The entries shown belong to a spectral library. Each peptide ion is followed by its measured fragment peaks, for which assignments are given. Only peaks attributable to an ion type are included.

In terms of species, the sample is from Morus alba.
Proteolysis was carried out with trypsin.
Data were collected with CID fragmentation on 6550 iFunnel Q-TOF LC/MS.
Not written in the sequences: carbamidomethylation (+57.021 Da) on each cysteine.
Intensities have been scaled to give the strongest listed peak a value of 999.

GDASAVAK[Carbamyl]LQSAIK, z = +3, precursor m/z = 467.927
• [86.094, 999] imm. L/I
• [173.056, 415] b2
• [451.280, 402] y8 2+
• [659.405, 395] y6
• [546.327, 363] y5
• [72.081, 321] imm. V
• [329.184, 250] int(LQS)
• [536.326, 215] y10 2+
• [145.059, 207] a2
• [415.761, 192] y7 2+
• [839.428, 166] b9-NH3
• [901.550, 161] y8
• [402.163, 152] b5
• [331.229, 151] y3
• [147.113, 141] y1
• [418.264, 138] y4
Match probability: 90%

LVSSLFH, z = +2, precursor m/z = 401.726
• [185.162, 999] a2
• [590.291, 861] y5
• [213.158, 354] b2
• [86.096, 330] imm. L/I
• [72.080, 236] imm. V
• [156.076, 230] y1
• [120.079, 164] imm. F
• [689.364, 137] y6
• [392.716, 109] p-H2O 2+
• [300.186, 96] b3
• [303.141, 84] y2
• [288.151, 64] int(SSL)
• [572.271, 60] y5-H2O
• [671.358, 43] y6-H2O
Match probability: 95%